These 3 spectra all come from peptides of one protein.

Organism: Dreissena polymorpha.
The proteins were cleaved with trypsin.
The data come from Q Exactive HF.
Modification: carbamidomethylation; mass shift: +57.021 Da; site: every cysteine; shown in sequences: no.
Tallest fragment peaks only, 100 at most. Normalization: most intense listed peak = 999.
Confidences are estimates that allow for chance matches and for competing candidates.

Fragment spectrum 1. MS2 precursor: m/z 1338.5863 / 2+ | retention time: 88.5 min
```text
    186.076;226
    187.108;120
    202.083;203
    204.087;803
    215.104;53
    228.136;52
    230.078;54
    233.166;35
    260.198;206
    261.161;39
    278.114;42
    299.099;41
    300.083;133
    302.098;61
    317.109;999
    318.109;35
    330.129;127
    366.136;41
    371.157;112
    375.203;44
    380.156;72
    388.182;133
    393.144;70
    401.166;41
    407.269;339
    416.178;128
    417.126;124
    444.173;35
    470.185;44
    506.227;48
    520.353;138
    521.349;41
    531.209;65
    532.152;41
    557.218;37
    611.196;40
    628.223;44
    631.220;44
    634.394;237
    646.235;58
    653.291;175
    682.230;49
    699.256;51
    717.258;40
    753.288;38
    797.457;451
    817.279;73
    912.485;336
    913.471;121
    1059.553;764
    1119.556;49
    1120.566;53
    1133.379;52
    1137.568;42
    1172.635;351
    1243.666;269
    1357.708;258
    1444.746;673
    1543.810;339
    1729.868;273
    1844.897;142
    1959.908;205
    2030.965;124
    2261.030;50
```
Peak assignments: 260.198 (y2 +LK), 407.269 (y3 +F), 520.353 (y4 +L), 634.394 (y5 +N), 797.457 (y6 +Y), 912.485 (y7 +D), 1059.553 (y8 +F), 1172.635 (y9 +I), 1243.666 (y10 +A), 1357.708 (y11 +N), 1444.746 (y12 +S), 1543.810 (y13 +V), 1729.868 (y15 +GE), 1844.897 (y16 +D), 1959.908 (y17 +D), 2030.965 (y18 +A), 2261.030 (y20 +DD), 202.083 (b2 +SN), 317.109 (b3 +D), 416.178 (b4 +V), 531.209 (b5 +D), 646.235 (b6 +D), 717.258 (b7 +A), 1133.379 (b11), 299.099 (b3-H2O), 300.083 (b3-NH3), 628.223 (b6-H2O), 699.256 (b7-H2O), 388.182 (a4), 187.108 (int. VS), 215.104 (int. DV), 228.136 (int. NL), 230.078 (int. ND), 233.166 (int. IF-CO), 261.161 (int. IF), 278.114 (int. YN), 302.098 (int. DDA), 330.129 (int. DVD), 375.203 (int. NLF), 393.144 (int. DYN), 401.166 (int. VDDA), 417.126 (int. DDAD), 444.173 (int. NDVD), 506.227 (int. DYNL)
Call: SNDVDDADDGEVSNAIFDYNLFLK, probability 90%

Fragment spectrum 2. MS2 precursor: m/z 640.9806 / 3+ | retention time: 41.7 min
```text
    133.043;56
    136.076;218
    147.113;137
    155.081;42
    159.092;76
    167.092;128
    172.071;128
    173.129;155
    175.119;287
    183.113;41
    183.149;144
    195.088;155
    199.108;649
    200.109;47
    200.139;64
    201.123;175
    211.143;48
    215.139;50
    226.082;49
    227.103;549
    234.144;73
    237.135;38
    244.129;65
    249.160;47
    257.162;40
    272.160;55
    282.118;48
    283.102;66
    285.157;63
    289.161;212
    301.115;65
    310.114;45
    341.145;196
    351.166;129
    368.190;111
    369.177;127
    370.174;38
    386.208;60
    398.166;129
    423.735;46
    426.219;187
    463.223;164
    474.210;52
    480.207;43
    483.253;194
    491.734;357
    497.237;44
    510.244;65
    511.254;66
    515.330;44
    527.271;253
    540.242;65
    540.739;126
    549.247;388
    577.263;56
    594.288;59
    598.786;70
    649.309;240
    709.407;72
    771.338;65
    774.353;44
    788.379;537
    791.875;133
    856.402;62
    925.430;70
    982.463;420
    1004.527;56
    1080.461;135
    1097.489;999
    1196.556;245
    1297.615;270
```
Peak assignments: 175.119 (y1 +R), 289.161 (y2 +N), 426.219 (y3 +H), 527.271 (y4 +T), 788.379 (y6 +FN), 925.430 (y7 +H), 463.223 (y7 2+), 982.463 (y8 +G), 491.734 (y8 2+), 1097.489 (y9 +N[Deamidated]), 549.247 (y9 2+), 1196.556 (y10 +V), 598.786 (y10 2+), 1297.615 (y11 +T), 649.309 (y11 2+), 211.143 (b2 +IP), 511.254 (b5 +ENG), 510.244 (y4-NH3), 1080.461 (y9-NH3), 540.242 (y9-H2O 2+), 540.739 (y9-NH3 2+), 183.149 (a2), 483.253 (a5), 167.092 (int. GH-CO), 172.071 (int. NG), 173.129 (int. TV-CO), 183.113 (int. TV-H2O), 195.088 (int. GH), 199.108 (int. PE-CO), 201.123 (int. TV), 215.139 (int. IT), 227.103 (int. PE), 272.160 (int. GIT), 283.102 (int. ENG-H2O), 285.157 (int. NGI), 301.115 (int. ENG), 310.114 (int. N[Deamidated]GH), 341.145 (int. PEN), 398.166 (int. PENG)
Call: IPENGITVN[Deamidated]GHFNTHNR, probability 99%

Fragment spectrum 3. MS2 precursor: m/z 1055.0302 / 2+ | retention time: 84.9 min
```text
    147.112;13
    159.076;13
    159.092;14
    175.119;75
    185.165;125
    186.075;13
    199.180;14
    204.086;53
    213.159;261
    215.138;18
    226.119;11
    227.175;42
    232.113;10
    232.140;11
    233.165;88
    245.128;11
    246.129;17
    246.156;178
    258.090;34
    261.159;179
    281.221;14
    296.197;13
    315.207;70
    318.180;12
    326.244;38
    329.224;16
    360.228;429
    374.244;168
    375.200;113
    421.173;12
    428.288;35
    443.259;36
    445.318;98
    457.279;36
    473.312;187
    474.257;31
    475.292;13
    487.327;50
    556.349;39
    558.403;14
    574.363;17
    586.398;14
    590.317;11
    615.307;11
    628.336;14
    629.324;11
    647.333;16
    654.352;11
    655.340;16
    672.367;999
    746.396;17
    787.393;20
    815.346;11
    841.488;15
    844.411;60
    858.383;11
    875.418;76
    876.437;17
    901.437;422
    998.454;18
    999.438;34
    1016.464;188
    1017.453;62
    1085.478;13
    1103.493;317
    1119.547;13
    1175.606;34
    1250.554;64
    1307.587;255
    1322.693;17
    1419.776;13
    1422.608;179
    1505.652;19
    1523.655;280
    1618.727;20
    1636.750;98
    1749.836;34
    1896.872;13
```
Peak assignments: 175.119 (y1 +R), 246.156 (y2 +A), 375.200 (y3 +E), 672.367 (y6 +PTV), 787.393 (y7 +D), 844.411 (y8 +G), 901.437 (y9 +G), 1016.464 (y10 +N[Deamidated]), 1103.493 (y11 +S), 1250.554 (y12 +F), 1307.587 (y13 +G), 1422.608 (y14 +D), 1523.655 (y15 +T), 1636.750 (y16 +L), 1749.836 (y17 +L), 875.418 (y17 2+), 213.159 (b2 +VI), 360.228 (b3 +F), 473.312 (b4 +L), 586.398 (b5 +L), 654.352 (y6-H2O), 655.340 (y6-NH3), 998.454 (y10-H2O), 999.438 (y10-NH3), 1085.478 (y11-H2O), 1505.652 (y15-H2O), 1618.727 (y16-H2O), 841.488 (b8-H2O), 185.165 (a2), 445.318 (a4), 558.403 (a5), 199.180 (int. LL-CO), 215.138 (int. LT), 227.175 (int. LL), 233.165 (int. IF-CO), 261.159 (int. IF), 374.244 (int. IFL), 421.173 (int. TDGF), 475.292 (int. FLLT), 487.327 (int. IFLL)
Call: VIFLLTDGFSN[Deamidated]GGDPTVEAR, probability 99%

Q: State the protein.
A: Sushi, von Willebrand factor type A, EGF and pentraxin domain-containing protein 1 (DPMN_082738, A0A9D3Y9T2).